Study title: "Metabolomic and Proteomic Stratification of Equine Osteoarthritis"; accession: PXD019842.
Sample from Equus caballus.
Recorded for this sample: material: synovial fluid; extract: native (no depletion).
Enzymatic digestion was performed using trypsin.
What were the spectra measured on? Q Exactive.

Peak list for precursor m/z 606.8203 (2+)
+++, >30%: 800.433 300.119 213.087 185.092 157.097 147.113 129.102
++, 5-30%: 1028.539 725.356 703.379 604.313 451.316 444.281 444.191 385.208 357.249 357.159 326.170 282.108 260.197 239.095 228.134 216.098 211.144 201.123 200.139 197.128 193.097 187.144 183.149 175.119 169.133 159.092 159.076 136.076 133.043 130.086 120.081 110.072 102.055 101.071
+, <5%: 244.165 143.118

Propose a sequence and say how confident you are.
SPDLPVC(cam)SPIK - 0.99

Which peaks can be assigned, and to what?
b3 (300.119), y7 (800.433), PD internal (213.087), y1-H2O (129.102), b2 (185.092), y1 (147.113), a2 (157.097), y3 (357.249), y1-NH3 (130.086), b3-H2O (282.108), y5 (604.313), y4 (444.281), PV-CO internal (169.133), imm C(cam) (133.043), PVC(cam) internal (357.159), LP internal (211.144), y2 (260.197), LP-CO internal (183.149), y6 (703.379), y9 (1028.539), PV internal (197.128), PVC(cam)S internal (444.191), PDL internal (326.170)

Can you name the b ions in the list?
b2 and b3.

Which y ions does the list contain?
y1, y2, y3, y4, y5, y6, y7 and y9.